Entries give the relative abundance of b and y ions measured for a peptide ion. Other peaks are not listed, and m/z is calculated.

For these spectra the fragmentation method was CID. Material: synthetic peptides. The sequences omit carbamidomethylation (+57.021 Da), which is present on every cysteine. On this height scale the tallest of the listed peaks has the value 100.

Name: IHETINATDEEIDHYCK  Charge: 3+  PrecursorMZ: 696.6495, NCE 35
[241.124,1] "b4²⁺"
[251.150,13] "b2"
[304.136,3] "y4²⁺"
[307.143,2] "y2"
[361.650,1] "y5²⁺"
[380.193,6] "b3"
[390.206,1] "b7²⁺"
[418.192,2] "y6²⁺"
[440.730,1] "b8²⁺"
[470.207,4] "y3"
[481.241,1] "b4"
[482.713,1] "y7²⁺"
[498.243,1] "b9²⁺"
[547.235,4] "y8²⁺"
[562.765,1] "b10²⁺"
[594.325,3] "b5"
[604.748,4] "y9²⁺"
[607.266,5] "y4"
[627.286,1] "b11²⁺"
[655.272,2] "y10²⁺"
[683.828,1] "b12²⁺"
[690.790,1] "y11²⁺"
[708.367,2] "b6"
[722.293,8] "y5"
[741.341,1] "b13²⁺"
[747.812,10] "y12²⁺"
[779.405,3] "b7"
[804.354,8] "y13²⁺"
[809.871,4] "b14²⁺"
[835.377,5] "y6"
[854.878,26] "y14²⁺"
[880.452,1] "b8"
[891.402,3] "b15²⁺"
[919.399,100] "y15²⁺"
[964.419,3] "y7"
[971.418,6] "b16²⁺"
[987.929,1] "y16²⁺"
[995.479,3] "b9"
[1093.462,3] "y8"
[1124.522,1] "b10"
[1208.489,3] "y9"
[1253.564,2] "b11"
[1309.536,2] "y10"
[1366.649,1] "b12"
[1380.574,1] "y11"
[1481.675,1] "b13"
[1494.617,1] "y12"
[1607.701,1] "y13"
[1618.734,1] "b14"

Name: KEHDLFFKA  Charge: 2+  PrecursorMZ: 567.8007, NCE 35
[218.150,10] "y2"
[258.145,5] "b2"
[312.161,1] "b5²⁺"
[313.189,1] "y5²⁺"
[365.218,10] "y3"
[385.695,1] "b6²⁺"
[395.204,6] "b3"
[439.232,8] "y7²⁺"
[459.229,12] "b7²⁺"
[503.753,6] "y8²⁺"
[510.231,24] "b4"
[512.287,8] "y4"
[523.277,100] "b8²⁺"
[623.315,8] "b5"
[625.371,20] "y5"
[740.398,9] "y6"
[770.383,22] "b6"
[877.457,17] "y7"
[917.452,56] "b7"
[1006.499,18] "y8"
[1045.547,1] "b8"

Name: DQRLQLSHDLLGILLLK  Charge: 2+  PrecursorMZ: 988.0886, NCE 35
[373.281,2] "y3"
[400.194,1] "b3"
[486.365,4] "y4"
[489.759,1] "b8²⁺"
[499.336,1] "y9²⁺"
[513.278,1] "b4"
[547.273,4] "b9²⁺"
[599.449,1] "y5"
[603.815,3] "b10²⁺"
[611.382,1] "y11²⁺"
[641.337,2] "b5"
[656.471,7] "y6"
[660.357,5] "b11²⁺"
[688.868,15] "b12²⁺"
[731.953,10] "y13²⁺"
[745.410,26] "b13²⁺"
[754.421,5] "b6"
[769.555,3] "y7"
[788.495,2] "y14²⁺"
[801.952,38] "b14²⁺"
[841.453,3] "b7"
[858.494,27] "b15²⁺"
[866.546,3] "y15²⁺"
[882.639,12] "y8"
[915.036,18] "b16²⁺"
[930.575,100] "y16²⁺"
[997.666,2] "y9"
[1093.538,12] "b9"
[1134.724,2] "y10"
[1206.623,4] "b10"
[1221.757,4] "y11"
[1319.707,4] "b11"
[1334.841,2] "y12"
[1376.728,2] "b12"
[1462.899,1] "y13"
[1489.812,4] "b13"
[1575.983,2] "y14"
[1602.896,3] "b14"
[1715.980,2] "b15"
[1732.084,1] "y15"
[1829.064,1] "b16"

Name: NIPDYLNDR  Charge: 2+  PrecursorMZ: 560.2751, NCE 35
[175.119,1] "y1"
[228.134,20] "b2"
[259.140,1] "y4²⁺"
[290.146,1] "y2"
[325.187,1] "b3"
[398.185,1] "y6²⁺"
[404.189,1] "y3"
[440.214,1] "b4"
[446.712,60] "y7²⁺"
[503.254,1] "y8²⁺"
[517.273,1] "y4"
[603.277,1] "b5"
[680.336,1] "y5"
[716.361,1] "b6"
[795.363,1] "y6"
[830.404,1] "b7"
[892.416,100] "y7"
[945.431,1] "b8"
[1005.500,1] "y8"

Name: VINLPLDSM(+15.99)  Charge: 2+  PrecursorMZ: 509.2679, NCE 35
[166.053,2] "y1"
[213.160,4] "b2"
[253.085,10] "y2"
[327.203,17] "b3"
[368.112,6] "y3"
[440.287,68] "b4"
[481.196,33] "y4"
[537.340,2] "b5"
[578.249,100] "y5"
[650.424,8] "b6"
[691.333,4] "y6"
[765.451,13] "b7"
[805.376,9] "y7"
[852.483,4] "b8"
[918.460,13] "y8"

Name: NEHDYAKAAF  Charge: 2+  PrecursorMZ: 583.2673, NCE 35
[166.086,2] "y1"
[237.123,5] "y2"
[244.093,2] "b2"
[254.150,1] "y5²⁺"
[308.160,2] "y3"
[330.125,1] "b5²⁺"
[365.643,1] "b6²⁺"
[381.152,6] "b3"
[393.195,1] "y7²⁺"
[429.691,9] "b7²⁺"
[436.255,8] "y4"
[461.725,100] "y8²⁺"
[465.209,25] "b8²⁺"
[496.179,9] "b4"
[500.728,82] "b9²⁺"
[507.293,6] "y5"
[526.246,5] "y9²⁺"
[659.242,7] "b5"
[670.356,11] "y6"
[730.279,20] "b6"
[785.383,16] "y7"
[858.374,13] "b7"
[922.442,10] "y8"
[929.411,5] "b8"
[1000.448,4] "b9"
[1051.484,1] "y9"

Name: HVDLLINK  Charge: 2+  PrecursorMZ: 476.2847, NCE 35
[147.113,4] "y1"
[233.126,1] "b4²⁺"
[237.135,38] "b2"
[244.166,8] "y4²⁺"
[261.156,23] "y2"
[289.668,1] "b5²⁺"
[346.211,1] "b6²⁺"
[352.162,9] "b3"
[358.221,1] "y6²⁺"
[374.240,9] "y3"
[403.232,1] "b7²⁺"
[407.755,1] "y7²⁺"
[465.246,9] "b4"
[487.324,4] "y4"
[578.330,38] "b5"
[600.408,16] "y5"
[691.414,43] "b6"
[715.435,100] "y6"
[805.457,15] "b7"
[814.503,33] "y7"

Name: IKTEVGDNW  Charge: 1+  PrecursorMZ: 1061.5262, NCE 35
[319.140,7] "y2"
[343.234,13] "b3"
[434.167,3] "y3"
[472.277,12] "b4"
[491.188,2] "y4"
[571.345,61] "b5"
[590.257,53] "y5"
[628.366,17] "b6"
[719.299,12] "y6"
[743.393,100] "b7"
[820.347,20] "y7"
[857.436,47] "b8"
[948.442,2] "y8"

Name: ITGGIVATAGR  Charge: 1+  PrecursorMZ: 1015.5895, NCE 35
[329.182,26] "b4"
[404.225,34] "y4"
[442.266,17] "b5"
[475.262,48] "y5"
[541.334,32] "b6"
[574.331,34] "y6"
[612.372,41] "b7"
[687.415,35] "y7"
[713.419,4] "b8"
[744.436,59] "y8"
[784.456,51] "b9"
[801.458,100] "y9"
[841.478,19] "b10"
[902.505,46] "y10"

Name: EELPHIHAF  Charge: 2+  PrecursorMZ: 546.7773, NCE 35
[166.086,11] "y1"
[237.123,15] "y2"
[244.137,1] "y4²⁺"
[259.092,22] "b2"
[303.648,1] "b5²⁺"
[312.666,10] "y5²⁺"
[360.190,1] "b6²⁺"
[361.193,40] "y6²⁺"
[372.177,10] "b3"
[374.182,12] "y3"
[417.735,18] "y7²⁺"
[428.719,7] "b7²⁺"
[464.238,100] "b8²⁺"
[469.229,5] "b4"
[482.256,11] "y8²⁺"
[487.266,11] "y4"
[606.288,4] "b5"
[624.325,9] "y5"
[719.372,6] "b6"
[721.378,75] "y6"
[834.462,17] "y7"
[856.431,12] "b7"
[927.468,11] "b8"
[963.505,1] "y8"

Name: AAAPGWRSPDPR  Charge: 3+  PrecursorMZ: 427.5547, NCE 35
[143.081,9] "b2"
[175.119,1] "y1"
[194.103,1] "y3²⁺"
[214.119,16] "b3"
[242.629,1] "y4²⁺"
[272.172,84] "y2"
[286.145,1] "y5²⁺"
[311.171,1] "b4"
[355.690,1] "b7²⁺"
[364.196,1] "y6²⁺"
[368.193,1] "b5"
[387.199,1] "y3"
[399.206,26] "b8²⁺"
[447.733,1] "b9²⁺"
[457.236,1] "y7²⁺"
[484.251,1] "y4"
[485.746,2] "y8²⁺"
[505.246,100] "b10²⁺"
[534.273,63] "y9²⁺"
[554.272,1] "b6"
[569.791,71] "y10²⁺"
[605.310,5] "y11²⁺"
[710.373,1] "b7"
[727.385,1] "y6"
[797.405,8] "b8"

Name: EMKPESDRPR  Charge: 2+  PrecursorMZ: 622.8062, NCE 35
[175.119,1] "y1"
[261.090,1] "b2"
[272.172,21] "y2"
[308.144,1] "b5²⁺"
[315.670,2] "y5²⁺"
[380.191,1] "y6²⁺"
[389.185,2] "b3"
[428.273,100] "y3"
[428.717,100] "y7²⁺"
[486.238,2] "b4"
[487.224,1] "b8²⁺"
[492.765,22] "y8²⁺"
[535.750,7] "b9²⁺"
[543.300,3] "y4"
[558.285,52] "y9²⁺"
[615.281,12] "b5"
[630.332,11] "y5"
[702.313,1] "b6"
[759.374,2] "y6"
[817.340,47] "b7"
[856.427,53] "y7"
[973.441,11] "b8"
[984.522,1] "y8"
[1070.494,5] "b9"
[1115.563,1] "y9"

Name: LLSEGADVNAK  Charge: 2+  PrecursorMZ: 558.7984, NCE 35
[218.150,4] "y2"
[227.175,20] "b2"
[314.207,6] "b3"
[332.193,5] "y3"
[337.677,1] "y7²⁺"
[402.198,1] "y8²⁺"
[431.261,6] "y4"
[443.250,7] "b4"
[445.714,17] "y9²⁺"
[500.271,3] "b5"
[502.256,6] "y10²⁺"
[546.288,14] "y5"
[571.309,3] "b6"
[617.325,8] "y6"
[674.347,32] "y7"
[686.336,4] "b7"
[785.404,4] "b8"
[803.389,13] "y8"
[890.421,100] "y9"
[899.447,5] "b9"
[970.484,6] "b10"
[1003.505,2] "y10"

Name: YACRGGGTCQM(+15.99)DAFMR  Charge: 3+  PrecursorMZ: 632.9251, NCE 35
[227.118,1] "y3²⁺"
[235.108,8] "b2"
[276.123,2] "b4²⁺"
[306.159,11] "y2"
[320.150,1] "y5²⁺"
[333.145,1] "b6²⁺"
[361.656,2] "b7²⁺"
[393.667,9] "y6²⁺"
[395.138,19] "b3"
[412.179,4] "b8²⁺"
[453.228,25] "y3"
[457.697,10] "y7²⁺"
[492.195,10] "b9²⁺"
[524.265,33] "y4"
[537.712,27] "y8²⁺"
[551.240,12] "b4"
[556.224,100] "b10²⁺"
[588.236,16] "y9²⁺"
[608.261,12] "b5"
[616.746,9] "y10²⁺"
[639.292,30] "y5"
[645.257,2] "y11²⁺"
[665.282,12] "b6"
[673.768,4] "y12²⁺"
[687.255,17] "b12²⁺"
[722.304,16] "b7"
[722.774,16] "b13²⁺"
[751.818,13] "y13²⁺"
[786.327,39] "y6"
[796.308,7] "b14²⁺"
[823.352,56] "b8"
[831.834,78] "y14²⁺"
[861.828,8] "b15²⁺"
[867.352,16] "y15²⁺"
[914.386,21] "y7"
[983.382,12] "b9"
[1074.417,8] "y8"
[1111.441,43] "b10"
[1258.476,1] "b11"